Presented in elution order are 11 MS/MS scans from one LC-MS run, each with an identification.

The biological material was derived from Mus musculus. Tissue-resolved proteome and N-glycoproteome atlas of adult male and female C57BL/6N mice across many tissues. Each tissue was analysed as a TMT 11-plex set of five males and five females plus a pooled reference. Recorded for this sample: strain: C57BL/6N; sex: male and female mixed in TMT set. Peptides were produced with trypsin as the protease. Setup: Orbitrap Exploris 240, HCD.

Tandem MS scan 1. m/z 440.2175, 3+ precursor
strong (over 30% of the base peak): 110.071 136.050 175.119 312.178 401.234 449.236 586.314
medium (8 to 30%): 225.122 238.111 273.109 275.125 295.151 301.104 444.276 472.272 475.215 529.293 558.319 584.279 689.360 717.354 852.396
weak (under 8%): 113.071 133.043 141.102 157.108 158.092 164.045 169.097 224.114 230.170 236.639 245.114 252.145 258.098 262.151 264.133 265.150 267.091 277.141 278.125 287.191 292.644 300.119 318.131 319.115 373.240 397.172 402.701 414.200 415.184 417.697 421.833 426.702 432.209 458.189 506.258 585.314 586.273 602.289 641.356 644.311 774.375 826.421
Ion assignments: {"175.12": "y1", "312.18": "y2", "449.24": "y3", "225.12": "y3++", "602.29": "y4", "287.19": "b1", "401.23": "b2", "472.27": "b3", "529.29": "b4", "586.31": "b5", "717.35": "b6", "157.11": "y1-H2O", "158.09": "y1-NH3", "295.15": "y2-NH3", "432.21": "y3-NH3", "584.28": "y4-H2O", "852.40": "b7-H2O", "426.70": "b7-H2O++", "373.24": "a2", "444.28": "a3", "558.32": "a5", "689.36": "a6", "275.13": "internal-HH", "110.07": "immonium H", "230.17": "tag ion"}
Proposed sequence: [TMT6plex]-GNAGGMH[Oxidation]HHR
Match probability: 90%
Also possible: [TMT6plex]-GNAGGM[Oxidation]HHHR [5%]
The doubt is over which residue is modified.
Formula: C50[13C]4H84N21[15N]O15S | Precursor neutral mass: 1317.631 Da | Order not shown by the fragments: none

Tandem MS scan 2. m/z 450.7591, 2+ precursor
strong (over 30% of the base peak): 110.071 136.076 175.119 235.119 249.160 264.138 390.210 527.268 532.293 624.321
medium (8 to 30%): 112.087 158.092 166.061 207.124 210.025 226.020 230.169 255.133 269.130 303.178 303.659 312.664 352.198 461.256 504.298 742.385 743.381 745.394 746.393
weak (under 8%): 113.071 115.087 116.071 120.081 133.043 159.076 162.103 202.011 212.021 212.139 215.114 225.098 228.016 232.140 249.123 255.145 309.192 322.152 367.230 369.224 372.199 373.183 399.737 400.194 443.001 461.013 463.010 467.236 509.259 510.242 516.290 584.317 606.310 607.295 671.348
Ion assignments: {"175.12": "y1", "369.22": "y3", "584.32": "y6", "461.26": "b3", "532.29": "b4", "158.09": "y1-NH3", "255.15": "y2-NH3", "352.20": "y3-NH3", "504.30": "a4", "112.09": "immonium R-NH3", "230.17": "tag ion"}
Proposed sequence: [TMT6plex]-SGSAPPR
Match probability: 90%
Also possible: -
Formula: C35[13C]4H66N11[15N]O12 | Precursor neutral mass: 899.504 Da | Order not shown by the fragments: G2-S3

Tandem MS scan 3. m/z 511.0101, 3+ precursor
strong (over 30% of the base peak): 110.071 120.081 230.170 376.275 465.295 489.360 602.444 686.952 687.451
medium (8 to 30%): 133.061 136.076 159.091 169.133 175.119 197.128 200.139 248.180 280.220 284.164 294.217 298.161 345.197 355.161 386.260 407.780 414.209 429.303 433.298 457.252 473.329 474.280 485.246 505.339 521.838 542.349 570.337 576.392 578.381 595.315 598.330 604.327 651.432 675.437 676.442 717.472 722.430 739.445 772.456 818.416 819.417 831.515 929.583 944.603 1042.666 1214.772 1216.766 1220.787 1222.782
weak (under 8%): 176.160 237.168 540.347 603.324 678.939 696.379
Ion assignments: {"376.28": "y1", "489.36": "y2", "602.44": "y3", "717.47": "y4", "831.52": "y5", "944.60": "y6", "294.22": "b1++", "407.78": "b3++", "929.58": "b4", "465.30": "b4++", "1042.67": "b5", "521.84": "b5++", "578.38": "b6++", "505.34": "prec-NH3+++", "230.17": "tag ion"}
Proposed sequence: [TMT6plex]-K[TMT6plex]LNDLIK[TMT6plex]
Match probability: 99%
Also possible: -
Formula: C62[13C]12H130N13[15N]3O17 | Precursor neutral mass: 1530.008 Da | Order not shown by the fragments: none

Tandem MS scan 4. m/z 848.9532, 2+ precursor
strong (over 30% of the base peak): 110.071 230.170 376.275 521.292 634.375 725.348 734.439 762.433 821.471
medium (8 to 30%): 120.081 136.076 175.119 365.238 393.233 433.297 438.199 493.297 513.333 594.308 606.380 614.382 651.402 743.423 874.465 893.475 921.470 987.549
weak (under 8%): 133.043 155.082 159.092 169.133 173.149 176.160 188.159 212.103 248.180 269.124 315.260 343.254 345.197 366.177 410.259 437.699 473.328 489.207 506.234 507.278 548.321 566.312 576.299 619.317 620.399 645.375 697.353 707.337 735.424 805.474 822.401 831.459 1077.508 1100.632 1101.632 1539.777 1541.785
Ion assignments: {"376.28": "y1", "620.40": "y3", "735.42": "y4", "343.25": "b1", "645.38": "b4", "1077.51": "b8", "315.26": "a1", "230.17": "tag ion"}
Proposed sequence: [TMT6plex]-LSSQMADDMLK[TMT6plex]
Match probability: 90%
Also possible: -
Formula: C66[13C]8H127N15[15N]2O23S2 | Precursor neutral mass: 1695.892 Da | Order not shown by the fragments: S2-Q4, M5-D7, M9-L10

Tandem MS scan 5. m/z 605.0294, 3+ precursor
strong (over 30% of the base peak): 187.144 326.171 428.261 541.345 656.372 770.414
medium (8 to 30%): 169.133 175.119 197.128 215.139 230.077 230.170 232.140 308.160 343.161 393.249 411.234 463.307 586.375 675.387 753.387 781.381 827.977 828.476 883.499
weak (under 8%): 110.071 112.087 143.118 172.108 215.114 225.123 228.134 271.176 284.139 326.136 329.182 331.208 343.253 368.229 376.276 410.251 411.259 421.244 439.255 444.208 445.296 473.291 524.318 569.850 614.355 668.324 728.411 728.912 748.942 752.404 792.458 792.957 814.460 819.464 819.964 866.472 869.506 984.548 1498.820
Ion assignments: {"376.28": "y1", "463.31": "y2", "675.39": "y4", "614.36": "y8++", "748.94": "y11++", "473.29": "b3", "586.38": "b4", "869.51": "b6", "569.85": "b8++", "814.46": "y5-NH3", "445.30": "a3", "112.09": "immonium R-NH3", "230.17": "tag ion"}
Proposed sequence: [TMT6plex]-SGVLPWLRPDSK[TMT6plex]
Match probability: 90%
Also possible: -
Formula: C78[13C]8H139N19[15N]2O21 | Precursor neutral mass: 1812.066 Da | Order not shown by the fragments: G2-V3, P5-W6, L7-R8, P9-D10

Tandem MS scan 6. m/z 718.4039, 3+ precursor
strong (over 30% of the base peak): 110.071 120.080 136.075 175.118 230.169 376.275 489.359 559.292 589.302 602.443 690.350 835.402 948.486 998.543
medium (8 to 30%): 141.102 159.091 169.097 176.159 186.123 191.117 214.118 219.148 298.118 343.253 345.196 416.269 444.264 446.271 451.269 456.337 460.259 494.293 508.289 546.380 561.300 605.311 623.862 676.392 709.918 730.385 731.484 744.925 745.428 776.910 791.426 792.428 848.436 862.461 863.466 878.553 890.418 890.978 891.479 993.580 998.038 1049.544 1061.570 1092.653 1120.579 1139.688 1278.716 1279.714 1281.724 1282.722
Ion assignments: {"175.12": "y1", "416.27": "b2", "623.86": "b7++", "744.93": "b9++", "890.98": "b11++", "136.08": "immonium Y", "159.09": "immonium W", "230.17": "tag ion", "745.43": "b9++ iso1", "891.48": "b11++ iso1"}
Proposed sequence: [TMT6plex]-SVTGWK[TMT6plex]EIEYEVVR
Match probability: 90%
Also possible: -
Formula: C93[13C]8H159N21[15N]2O28 | Precursor neutral mass: 2152.190 Da | Order not shown by the fragments: S1-V2, T3-E7, I8-E9, Y10-E11

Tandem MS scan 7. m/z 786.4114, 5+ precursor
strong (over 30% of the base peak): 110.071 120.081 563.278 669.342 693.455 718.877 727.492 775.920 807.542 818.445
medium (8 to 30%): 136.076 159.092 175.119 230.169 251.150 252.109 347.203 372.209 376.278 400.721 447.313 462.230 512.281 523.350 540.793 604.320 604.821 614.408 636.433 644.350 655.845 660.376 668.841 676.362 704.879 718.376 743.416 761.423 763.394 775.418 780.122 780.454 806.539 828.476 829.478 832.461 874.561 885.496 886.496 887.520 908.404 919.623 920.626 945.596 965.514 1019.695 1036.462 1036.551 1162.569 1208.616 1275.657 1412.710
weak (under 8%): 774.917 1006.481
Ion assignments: {"175.12": "y1", "347.20": "y3", "462.23": "y4", "563.28": "y5", "676.36": "y6", "763.39": "y7", "1006.48": "y9", "1162.57": "y11", "1275.66": "y12", "1412.71": "y13", "660.38": "b4", "761.42": "b5", "818.45": "b6", "965.51": "b7", "1036.55": "b8", "743.42": "b5-H2O", "252.11": "internal-GGH", "110.07": "immonium H", "120.08": "immonium F", "230.17": "tag ion"}
Proposed sequence: [TMT6plex]-LSTETGFALLGGHPSFLTTQDIHLGVNESLTDTAR
Match probability: 90%
Also possible: -
Formula: C170[13C]4H276N45[15N]O57 | Precursor neutral mass: 3927.021 Da | Order not shown by the fragments: L1-E4, L9-I22, G25-V26, N27-E28, T33-A34

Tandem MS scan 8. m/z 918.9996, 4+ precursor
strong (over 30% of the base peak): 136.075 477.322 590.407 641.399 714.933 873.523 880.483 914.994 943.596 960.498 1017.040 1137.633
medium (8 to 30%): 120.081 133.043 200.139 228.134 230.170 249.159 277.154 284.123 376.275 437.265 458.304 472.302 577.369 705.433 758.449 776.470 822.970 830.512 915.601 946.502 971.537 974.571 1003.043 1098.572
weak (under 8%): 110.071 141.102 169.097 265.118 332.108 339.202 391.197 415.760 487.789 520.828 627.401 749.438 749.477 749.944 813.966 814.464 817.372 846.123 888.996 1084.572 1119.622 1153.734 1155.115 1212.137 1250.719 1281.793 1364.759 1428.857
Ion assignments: {"376.28": "y1", "477.32": "y2", "590.41": "y3", "705.43": "y4", "776.47": "y5", "873.52": "y6", "437.27": "y6++", "974.57": "y7", "487.79": "y7++", "1137.63": "y8", "1250.72": "y9", "1364.76": "y10", "830.51": "b3", "415.76": "b3++", "943.60": "b4", "472.30": "b4++", "520.83": "b5++", "1153.73": "b6", "577.37": "b6++", "1281.79": "b7", "641.40": "b7++", "1428.86": "b8", "714.93": "b8++", "758.45": "b9++", "822.97": "b10++", "880.48": "b11++", "960.50": "b12++", "1017.04": "b13++", "1098.57": "b14++", "1155.12": "b15++", "1212.14": "b16++", "1119.62": "y8-H2O", "749.44": "b9-H2O++", "813.97": "b10-H2O++", "814.46": "b10-NH3++", "915.60": "a4", "141.10": "internal-PA-CO", "169.10": "internal-PA", "200.14": "internal-NI-CO", "228.13": "internal-NI", "249.16": "internal-LY-CO", "265.12": "internal-YT", "277.15": "internal-LY", "284.12": "internal-PAD", "332.11": "internal-SED", "339.20": "internal-PLQ", "391.20": "internal-YLN", "120.08": "immonium F", "133.04": "immonium C(cam)", "136.08": "immonium Y", "230.17": "tag ion", "749.94": "b9-H2O++ iso1"}
Proposed sequence: [TMT6plex]-K[TMT6plex]ENIPLQFSEDC[Carbamidomethyl]LYLNIYTPADLTK[TMT6plex]
Match probability: 99%
Also possible: -
Formula: C159[13C]12H269N34[15N]3O49S | Precursor neutral mass: 3671.969 Da | Order not shown by the fragments: K1-N3

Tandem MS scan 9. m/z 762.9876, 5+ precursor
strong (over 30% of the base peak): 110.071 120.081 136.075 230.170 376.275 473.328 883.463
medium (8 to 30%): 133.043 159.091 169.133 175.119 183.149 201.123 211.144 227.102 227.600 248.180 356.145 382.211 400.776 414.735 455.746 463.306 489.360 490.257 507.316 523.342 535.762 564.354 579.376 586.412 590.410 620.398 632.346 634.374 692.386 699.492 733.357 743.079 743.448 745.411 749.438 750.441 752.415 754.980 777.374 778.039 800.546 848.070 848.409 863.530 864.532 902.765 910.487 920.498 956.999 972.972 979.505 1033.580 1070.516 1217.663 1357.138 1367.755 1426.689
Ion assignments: {"376.28": "y1", "463.31": "y2", "564.35": "y3", "752.42": "y5", "972.97": "b11++", "848.07": "b17+++", "110.07": "immonium H", "120.08": "immonium F", "133.04": "immonium C(cam)", "136.08": "immonium Y", "230.17": "tag ion", "848.41": "b17+++ iso1"}
Proposed sequence: [TMT6plex]-DFIMHC[Carbamidomethyl]FEYK[TMT6plex]DPETGVNYLIQGMTSK[TMT6plex]
Match probability: 90%
Also possible: -
Formula: C163[13C]12H267N36[15N]3O49S3 | Precursor neutral mass: 3809.902 Da | Order not shown by the fragments: D1-D11, P12-N17, Y18-Q21, G22-M23

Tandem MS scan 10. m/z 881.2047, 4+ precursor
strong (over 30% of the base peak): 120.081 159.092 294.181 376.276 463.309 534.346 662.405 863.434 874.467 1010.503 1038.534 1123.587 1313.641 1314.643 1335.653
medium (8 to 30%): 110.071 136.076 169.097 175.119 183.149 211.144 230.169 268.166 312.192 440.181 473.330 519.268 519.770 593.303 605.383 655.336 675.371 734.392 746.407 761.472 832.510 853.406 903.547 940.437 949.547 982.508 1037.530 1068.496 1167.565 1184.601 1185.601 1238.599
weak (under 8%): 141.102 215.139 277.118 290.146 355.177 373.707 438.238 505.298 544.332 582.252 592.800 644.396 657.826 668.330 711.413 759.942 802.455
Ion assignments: {"376.28": "y1", "473.33": "y2", "644.40": "y4", "949.55": "y7", "593.30": "y13+++", "802.46": "b6", "1335.65": "b21++", "110.07": "immonium H", "120.08": "immonium F", "159.09": "immonium W", "230.17": "tag ion"}
Proposed sequence: [TMT6plex]-TVLDSGISELMTHMWFVMHQPHAGNPK[TMT6plex]
Match probability: 90%
Also possible: -
Formula: C152[13C]8H247N39[15N]2O42S3 | Precursor neutral mass: 3520.790 Da | Order not shown by the fragments: T1-G6, I7-M14, W15-Q20, H22-A23, G24-N25
Probably mixed in: [TMT6plex]-EFVEEFIWPAVQSSALYEDR, charge 3, m/z 882.11; its peaks: y1 175.12, y2 290.15, y4 582.25, b4 734.39, y7 853.41, b5 863.43, y8 940.44, b6 1010.50, y9 1068.50, b7 1123.59, y10 1167.57, y11 1238.60

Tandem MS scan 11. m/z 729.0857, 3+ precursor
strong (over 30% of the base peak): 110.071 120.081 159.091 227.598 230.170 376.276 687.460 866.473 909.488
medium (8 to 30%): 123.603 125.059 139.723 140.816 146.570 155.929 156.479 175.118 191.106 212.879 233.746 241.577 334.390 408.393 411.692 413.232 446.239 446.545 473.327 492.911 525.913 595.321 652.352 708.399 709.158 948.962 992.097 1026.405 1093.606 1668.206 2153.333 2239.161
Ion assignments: {"175.12": "y1", "708.40": "y6", "866.47": "y8", "595.32": "b3", "652.35": "b4", "909.49": "b7", "1093.61": "b9", "230.17": "tag ion"}
Proposed sequence: [TMT6plex]-TYTGLSGLALLGTIVSAYR
Match probability: 90%
Also possible: -
Formula: C97[13C]4H166N23[15N]O29 | Precursor neutral mass: 2184.235 Da | Order not shown by the fragments: T1-T3, L5-G7, L8-A9, G12-T13, I14-Y18